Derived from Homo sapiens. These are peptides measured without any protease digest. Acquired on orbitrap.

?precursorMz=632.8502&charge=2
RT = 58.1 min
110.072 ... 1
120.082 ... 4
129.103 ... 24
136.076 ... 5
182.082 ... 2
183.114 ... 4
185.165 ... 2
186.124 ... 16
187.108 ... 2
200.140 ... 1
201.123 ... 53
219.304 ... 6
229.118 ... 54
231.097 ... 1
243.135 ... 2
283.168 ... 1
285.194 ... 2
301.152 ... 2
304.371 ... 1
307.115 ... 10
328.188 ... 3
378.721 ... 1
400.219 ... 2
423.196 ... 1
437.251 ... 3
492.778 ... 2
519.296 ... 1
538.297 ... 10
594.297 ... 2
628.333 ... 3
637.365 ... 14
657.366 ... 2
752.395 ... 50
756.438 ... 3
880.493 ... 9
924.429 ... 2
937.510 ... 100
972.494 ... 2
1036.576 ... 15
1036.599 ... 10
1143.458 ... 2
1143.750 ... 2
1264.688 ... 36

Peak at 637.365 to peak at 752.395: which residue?
Gap 115.030: aspartate (D), residue mass 115.027.

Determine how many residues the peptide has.
The peptide has 11 residues.

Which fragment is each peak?
y1 +Y 182.082; y3 +RV 437.251; y4 +T 538.297; y5 +V 637.365; y6 +D 752.395; y7 +K 880.493; y8 +G 937.510; y9 +V 1036.576; b2 +DL 229.118; b3 +V 328.188; b6 +GKD 628.333; b9^2 +VTR 492.778; a2 201.123; precursor 1264.688; int(GK) 186.124; int(VGK) 285.194; int(GKD) 301.152; int(VGKD) 400.219; immonium Y 136.076

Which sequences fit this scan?
DLVGKDVTRVY 99%

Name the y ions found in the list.
y1, y3, y4, y5, y6, y7, y8 and y9.